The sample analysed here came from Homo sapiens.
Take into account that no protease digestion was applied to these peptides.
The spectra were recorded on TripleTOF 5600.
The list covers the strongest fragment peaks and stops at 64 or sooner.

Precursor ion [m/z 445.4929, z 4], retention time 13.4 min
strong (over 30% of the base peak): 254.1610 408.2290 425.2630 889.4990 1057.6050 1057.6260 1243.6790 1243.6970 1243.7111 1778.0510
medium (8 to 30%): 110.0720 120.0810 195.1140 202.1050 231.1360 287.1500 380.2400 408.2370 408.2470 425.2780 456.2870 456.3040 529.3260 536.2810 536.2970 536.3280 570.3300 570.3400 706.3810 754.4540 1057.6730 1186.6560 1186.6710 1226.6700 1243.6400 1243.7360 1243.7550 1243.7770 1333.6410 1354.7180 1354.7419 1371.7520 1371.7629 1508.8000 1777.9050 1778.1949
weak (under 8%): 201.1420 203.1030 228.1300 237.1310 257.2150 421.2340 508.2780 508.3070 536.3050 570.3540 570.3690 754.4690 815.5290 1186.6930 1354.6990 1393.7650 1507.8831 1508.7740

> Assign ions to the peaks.
456.2870 (y4), 570.3400 (y5 +N), 754.4540 (y7 +AL), 1057.6260 (y9 +FR), 529.3260 (y9(2+)), 1186.6710 (y10 +E), 1243.6970 (y11 +G), 1371.7520 (y12 +Q), 254.1610 (b2 +RP), 408.2370 (b4 +PG), 536.2970 (b5 +Q), 1226.6700 (y11-NH3), 1354.7180 (y12-NH3), 706.3810 (y13-NH3(2+)), 1508.8000 (y14-NH3), 237.1310 (b2-NH3), 380.2400 (a4), 120.0810 (imm F)

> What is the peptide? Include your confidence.
RPPGQGEFRALNARLP, 99%

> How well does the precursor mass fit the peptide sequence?
Computed m/z 445.4998, giving -15.4 ppm error.

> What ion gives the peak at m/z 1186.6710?
That peak, m/z 1186.6710, is y10: the last 10 residues (EFRALNARLP), charge 1+.

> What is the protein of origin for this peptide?
Interleukin-2 receptor subunit beta (IL2RB, P14784), residues 515 to 530.

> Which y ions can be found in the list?
y4, y5, y7, y9, y10, y11 and y12.